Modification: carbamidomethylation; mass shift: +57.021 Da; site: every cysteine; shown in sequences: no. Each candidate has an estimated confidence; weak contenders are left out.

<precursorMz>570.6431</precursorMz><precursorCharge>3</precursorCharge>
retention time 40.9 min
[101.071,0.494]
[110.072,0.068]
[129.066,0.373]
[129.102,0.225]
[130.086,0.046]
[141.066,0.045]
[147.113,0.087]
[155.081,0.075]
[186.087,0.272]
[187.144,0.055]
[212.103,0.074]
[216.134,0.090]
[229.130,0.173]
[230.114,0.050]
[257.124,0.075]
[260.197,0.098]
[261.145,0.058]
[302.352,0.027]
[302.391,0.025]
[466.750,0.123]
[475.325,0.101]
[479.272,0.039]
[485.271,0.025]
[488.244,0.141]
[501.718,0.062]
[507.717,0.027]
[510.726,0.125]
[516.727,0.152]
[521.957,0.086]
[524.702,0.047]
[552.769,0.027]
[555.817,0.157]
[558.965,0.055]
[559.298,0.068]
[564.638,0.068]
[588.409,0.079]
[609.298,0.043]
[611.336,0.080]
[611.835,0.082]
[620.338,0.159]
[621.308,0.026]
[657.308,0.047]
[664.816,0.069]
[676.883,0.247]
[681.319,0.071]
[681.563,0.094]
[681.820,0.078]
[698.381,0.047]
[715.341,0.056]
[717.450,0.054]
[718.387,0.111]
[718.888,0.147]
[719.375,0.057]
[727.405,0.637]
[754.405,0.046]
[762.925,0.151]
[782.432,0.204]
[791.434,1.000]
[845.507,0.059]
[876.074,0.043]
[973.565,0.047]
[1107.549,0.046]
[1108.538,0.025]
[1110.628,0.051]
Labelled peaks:
- y14 2+, 791.434
- y12 2+, 727.405
- a2, 101.071
- b2, 129.066
- b3, 186.087
- y11 2+, 676.883
- y1-H2O, 129.102
- y14-H2O 2+, 782.432
- a4, 229.130
- y10 2+, 620.338
- y9 2+, 555.817
- y13 2+, 762.925
- y12-NH3 2+, 718.888
- y4, 475.325
- y2, 260.197
- int(SK), 216.134
- y1, 147.113
- y10-H2O 2+ 13C, 611.835
- y10-H2O 2+, 611.336
- y5, 588.409
- b4, 257.124
- int(GAT-H2O), 212.103
- parent-H2O 3+, 564.638
- imm(H), 110.072
- y7, 845.507
- y6, 717.450
- y9, 1110.628
- int(GAT), 230.114
- y8, 973.565
- y13-NH3 2+, 754.405
- y1-NH3, 130.086
- b12-H2O 2+, 609.298
Shortlist:
- GAGATLEHQQEISKIK, 0.99
Modified residues: none
Chemical formula: C73H124N22O25
Theoretical neutral mass: 1708.9108 Da
Precursor error: -1.9 ppm
Intensity explained: 73%
From protein: Serine/threonine-protein kinase MRCK beta (CDC42BPB, Q9Y5S2)
Taxon: Homo sapiens
Measured neutral mass: 1708.907 Da
Residues whose order the peaks leave open: G1-A2, S13-K14

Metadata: Species of origin: Homo sapiens. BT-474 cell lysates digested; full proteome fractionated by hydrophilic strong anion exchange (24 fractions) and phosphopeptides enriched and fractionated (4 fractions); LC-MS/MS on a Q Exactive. The sample: material: cultured breast cancer cells. The protease used was trypsin. Peptide fragmentation: HCD.